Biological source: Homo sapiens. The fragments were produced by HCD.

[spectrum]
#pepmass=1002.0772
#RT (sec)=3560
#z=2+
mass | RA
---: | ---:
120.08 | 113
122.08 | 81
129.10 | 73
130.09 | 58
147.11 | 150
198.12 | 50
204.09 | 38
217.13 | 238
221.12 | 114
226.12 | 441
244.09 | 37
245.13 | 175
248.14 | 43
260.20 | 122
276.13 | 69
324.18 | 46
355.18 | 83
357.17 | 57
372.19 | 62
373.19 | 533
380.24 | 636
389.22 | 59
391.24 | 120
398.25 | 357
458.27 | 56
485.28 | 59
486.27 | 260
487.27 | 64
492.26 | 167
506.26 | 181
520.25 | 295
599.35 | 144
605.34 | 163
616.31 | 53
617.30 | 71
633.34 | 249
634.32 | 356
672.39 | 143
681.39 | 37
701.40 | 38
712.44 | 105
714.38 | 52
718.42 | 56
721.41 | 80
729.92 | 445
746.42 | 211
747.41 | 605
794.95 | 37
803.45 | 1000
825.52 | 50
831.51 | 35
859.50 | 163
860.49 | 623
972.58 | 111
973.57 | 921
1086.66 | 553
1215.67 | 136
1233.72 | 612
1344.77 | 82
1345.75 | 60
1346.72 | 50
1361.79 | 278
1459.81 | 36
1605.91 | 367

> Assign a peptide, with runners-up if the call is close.
  IQRFPQFILLLQDMLK: 0.98

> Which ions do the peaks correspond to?
y13++	803.45
y8	973.57
b3-H2O	380.24
y7	860.49
y10	1233.72
y6	747.41
y9	1086.66
int. FPQ	373.19
y12++	729.92
int. PQ	226.12
y13	1605.91
b3	398.25
y5	634.32
int. FPQF	520.25
y11	1361.79
int. PQFI	486.27
int. FP-CO	217.13
y4	506.26
int. FP	245.13
y1	147.11
int. PQFIL	599.35
y11-H2O++	672.39
y2	260.20
y3	391.24
immonium F	120.08
int. PQFILL	712.44
y11-NH3	1344.77
y12-NH3++	721.41
y1-H2O	129.10
y5-NH3	617.30
int. QF	276.13
int. QFI	389.22
y1-NH3	130.09
int. LQD	357.17
y5-H2O	616.31
int. PQ-CO	198.12
int. QF-CO	248.14
int. QD	244.09
y13-NH3++	794.95
y11++	681.39

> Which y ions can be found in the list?
y1, y2, y3, y4, y5, y6, y7, y8, y9, y10, y11, y12 and y13.

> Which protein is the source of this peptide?
Rho guanine nucleotide exchange factor 10-like protein (ARHGEF10L, Q9HCE6), residues 459 to 474; number of other genes with the same peptide: 1.

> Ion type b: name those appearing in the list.
b3.

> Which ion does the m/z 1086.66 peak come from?
The ion y9 gives the peak at m/z 1086.66; it corresponds to the last 9 residues (ILLLQDMLK), charge 1+.